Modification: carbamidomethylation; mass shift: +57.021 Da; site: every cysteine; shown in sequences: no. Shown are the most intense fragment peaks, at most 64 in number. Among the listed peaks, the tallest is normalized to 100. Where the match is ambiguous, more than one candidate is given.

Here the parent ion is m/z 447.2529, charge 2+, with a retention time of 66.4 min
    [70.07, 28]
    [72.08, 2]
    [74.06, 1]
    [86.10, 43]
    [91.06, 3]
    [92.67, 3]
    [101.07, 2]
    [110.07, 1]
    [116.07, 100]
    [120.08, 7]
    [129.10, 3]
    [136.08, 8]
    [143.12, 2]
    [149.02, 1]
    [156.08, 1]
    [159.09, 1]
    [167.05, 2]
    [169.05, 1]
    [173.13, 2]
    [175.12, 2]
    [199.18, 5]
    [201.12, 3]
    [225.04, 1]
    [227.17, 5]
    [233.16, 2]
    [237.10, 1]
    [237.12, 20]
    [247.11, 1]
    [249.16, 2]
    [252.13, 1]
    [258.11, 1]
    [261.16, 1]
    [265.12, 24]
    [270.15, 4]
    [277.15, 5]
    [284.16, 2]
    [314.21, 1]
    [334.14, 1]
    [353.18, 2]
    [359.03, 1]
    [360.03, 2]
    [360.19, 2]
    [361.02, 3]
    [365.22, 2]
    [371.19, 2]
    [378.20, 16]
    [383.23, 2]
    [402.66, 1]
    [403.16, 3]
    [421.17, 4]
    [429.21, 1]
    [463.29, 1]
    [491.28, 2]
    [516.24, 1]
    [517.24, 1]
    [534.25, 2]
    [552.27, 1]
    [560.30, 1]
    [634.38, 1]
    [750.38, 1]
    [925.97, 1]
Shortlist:
* TYLISSIP [0.85]
Intensity explained: 78%
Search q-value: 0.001
Protein: Prolactin-inducible protein (PIP, P12273)
Protein positions: 70-77
Taxon: Homo sapiens
What each peak is: Imm-P (70.07), a1 (74.06), Imm-L/I (86.10), y1 (116.07), Imm-Y (136.08), int IS-CO (173.13), int LI-CO (199.18), int IS (201.12), int LI (227.17), a2 (237.12), b2-H2O (247.11), int YL-CO (249.16), b2 (265.12), int YL (277.15), int LIS (314.21), b3-H2O (360.19), b3 (378.20), a4 (463.29), b4 (491.28), b5-H2O (560.30)

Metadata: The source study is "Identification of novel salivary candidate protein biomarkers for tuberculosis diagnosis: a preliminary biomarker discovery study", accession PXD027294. Source organism: Homo sapiens. The proteins underwent trypsin digestion. Fragment spectra were generated by HCD and measured on Q Exactive.